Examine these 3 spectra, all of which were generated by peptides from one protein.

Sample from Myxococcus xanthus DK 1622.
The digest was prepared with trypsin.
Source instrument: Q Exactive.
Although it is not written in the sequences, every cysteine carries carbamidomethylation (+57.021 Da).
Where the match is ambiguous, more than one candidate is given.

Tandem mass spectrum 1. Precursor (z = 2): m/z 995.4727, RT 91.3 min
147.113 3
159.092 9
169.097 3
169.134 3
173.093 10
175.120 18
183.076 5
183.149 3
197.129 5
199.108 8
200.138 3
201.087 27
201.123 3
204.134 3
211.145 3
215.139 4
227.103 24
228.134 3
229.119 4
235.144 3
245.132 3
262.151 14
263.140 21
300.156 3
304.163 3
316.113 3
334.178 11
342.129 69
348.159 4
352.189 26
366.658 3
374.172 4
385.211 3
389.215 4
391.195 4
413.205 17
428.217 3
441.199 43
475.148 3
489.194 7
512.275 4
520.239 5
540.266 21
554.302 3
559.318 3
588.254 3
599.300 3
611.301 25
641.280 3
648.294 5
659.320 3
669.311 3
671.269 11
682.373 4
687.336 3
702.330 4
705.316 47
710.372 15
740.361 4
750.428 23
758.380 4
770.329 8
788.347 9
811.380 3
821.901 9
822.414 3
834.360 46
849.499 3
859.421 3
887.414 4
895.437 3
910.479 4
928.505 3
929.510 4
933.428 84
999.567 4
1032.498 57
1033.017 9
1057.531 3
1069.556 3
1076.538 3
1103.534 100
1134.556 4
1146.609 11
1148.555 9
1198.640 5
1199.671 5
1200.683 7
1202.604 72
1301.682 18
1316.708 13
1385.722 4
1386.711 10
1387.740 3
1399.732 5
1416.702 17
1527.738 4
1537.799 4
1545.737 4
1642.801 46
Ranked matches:
1. EAFPEDVVAVVEGGAEESR (99%)
Peaks accounted for: 173.093 a2, 175.120 y1, 183.076 b2-H2O, 199.108 int PE-CO, 201.087 b2, 201.123 int VE-CO, 227.103 int PE, 229.119 int VE, 262.151 y2, 342.129 int PED, 348.159 b3, 374.172 y3-NH3, 385.211 int DVVA, 391.195 y3, 441.199 int PEDV, 520.239 y4, 540.266 int PEDVV, 611.301 int PEDVVA, 648.294 y6, 671.269 b6-H2O, 705.316 y7, 770.329 b7-H2O, 788.347 b7, 821.901 y16++, 834.360 y8, 859.421 a8, 887.414 b8, 895.437 y17++, 933.428 y9, 1032.498 y10, 1057.531 b10, 1103.534 y11, 1202.604 y12, 1301.682 y13, 1416.702 y14, 1527.738 y15-H2O, 1545.737 y15, 1642.801 y16

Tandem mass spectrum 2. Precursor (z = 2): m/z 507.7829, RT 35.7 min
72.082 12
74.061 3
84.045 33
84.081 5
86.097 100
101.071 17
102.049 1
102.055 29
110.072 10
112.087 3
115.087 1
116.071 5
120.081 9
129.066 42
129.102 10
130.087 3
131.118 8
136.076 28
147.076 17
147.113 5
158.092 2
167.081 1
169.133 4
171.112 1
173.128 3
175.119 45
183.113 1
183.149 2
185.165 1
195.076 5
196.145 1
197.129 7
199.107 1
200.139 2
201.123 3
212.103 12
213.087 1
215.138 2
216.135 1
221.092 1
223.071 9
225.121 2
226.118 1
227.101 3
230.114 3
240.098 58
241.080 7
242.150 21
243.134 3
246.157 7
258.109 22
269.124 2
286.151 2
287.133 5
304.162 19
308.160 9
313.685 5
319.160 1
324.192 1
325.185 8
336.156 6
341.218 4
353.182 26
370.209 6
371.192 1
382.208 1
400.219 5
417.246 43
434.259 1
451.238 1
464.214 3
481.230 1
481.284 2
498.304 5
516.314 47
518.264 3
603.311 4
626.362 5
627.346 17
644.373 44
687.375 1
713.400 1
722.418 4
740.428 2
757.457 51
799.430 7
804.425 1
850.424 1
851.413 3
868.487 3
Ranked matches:
1. EQLQVLER (99%)
Peaks accounted for: 72.082 imm(V), 84.045 imm(E-H2O), 86.097 imm(L/I), 101.071 imm(Q), 102.055 a1, 112.087 imm(R-NH3), 158.092 y1-NH3, 175.119 y1, 215.138 int LE-CO, 225.121 int LE-H2O, 230.114 a2, 240.098 b2-H2O, 241.080 b2-NH3, 242.150 int QL, 243.134 int LE, 258.109 b2, 286.151 y2-H2O, 287.133 y2-NH3, 304.162 y2, 313.685 y5-H2O++, 341.218 int LQV, 353.182 b3-H2O, 370.209 int QLQ, 371.192 b3, 400.219 y3-NH3, 417.246 y3, 434.259 y7-H2O++, 498.304 y4-H2O, 516.314 y4, 626.362 y5-H2O, 627.346 y5-NH3, 644.373 y5, 740.428 y6-NH3, 757.457 y6, 868.487 y7-NH3

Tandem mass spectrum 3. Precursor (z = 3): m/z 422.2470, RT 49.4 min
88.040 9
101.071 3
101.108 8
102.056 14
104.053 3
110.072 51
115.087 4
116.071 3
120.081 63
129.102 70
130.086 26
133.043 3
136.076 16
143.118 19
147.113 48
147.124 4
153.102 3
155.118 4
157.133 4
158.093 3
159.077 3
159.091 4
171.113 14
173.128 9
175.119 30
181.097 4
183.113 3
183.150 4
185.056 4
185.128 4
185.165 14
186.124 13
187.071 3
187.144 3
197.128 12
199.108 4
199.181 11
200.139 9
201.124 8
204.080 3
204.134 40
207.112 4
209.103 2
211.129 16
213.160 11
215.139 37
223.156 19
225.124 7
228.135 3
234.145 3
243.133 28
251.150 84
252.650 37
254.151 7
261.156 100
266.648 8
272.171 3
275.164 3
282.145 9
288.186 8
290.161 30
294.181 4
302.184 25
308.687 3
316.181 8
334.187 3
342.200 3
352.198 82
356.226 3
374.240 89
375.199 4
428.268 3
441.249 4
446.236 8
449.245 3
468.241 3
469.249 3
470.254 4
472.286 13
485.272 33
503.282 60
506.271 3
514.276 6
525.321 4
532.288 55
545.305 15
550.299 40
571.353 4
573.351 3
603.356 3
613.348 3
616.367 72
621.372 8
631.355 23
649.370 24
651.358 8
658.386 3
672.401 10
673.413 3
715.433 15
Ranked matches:
1. HLTPTVLELGGK (99%)
Peaks accounted for: 101.108 imm(K), 102.056 imm(E), 110.072 imm(H), 129.102 y1-H2O, 130.086 y1-NH3, 143.118 int LG-CO, 147.113 y1, 171.113 int LG, 173.128 int TV-CO, 181.097 int TP-H2O, 183.113 int TV-H2O, 185.165 int VL-CO, 186.124 y2-H2O, 187.144 int LT-CO, 197.128 int LT-H2O, 199.108 int TP, 201.124 int TV, 204.134 y2, 213.160 int VL, 215.139 int LT, 223.156 a2, 225.124 int LE-H2O, 228.135 int LGG, 243.133 int LE, 251.150 b2, 261.156 y3, 266.648 b5-H2O++, 308.687 y6++, 316.181 b6-H2O++, 334.187 b3-H2O, 342.200 int VLE, 352.198 b3, 356.226 y4-H2O, 374.240 y4, 485.272 y5-H2O, 503.282 y5, 532.288 b5-H2O, 550.299 b5, 616.367 y6, 621.372 a6, 631.355 b6-H2O, 649.370 b6, 715.433 y7

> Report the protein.
Aldehyde dehydrogenase (MXAN_6986, Q1CWX3).

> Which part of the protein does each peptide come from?
EQLQVLER (41-48), EAFPEDVVAVVEGGAEESR (169-187), HLTPTVLELGGK (216-227).

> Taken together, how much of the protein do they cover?
Coverage 8% (39/468 residues).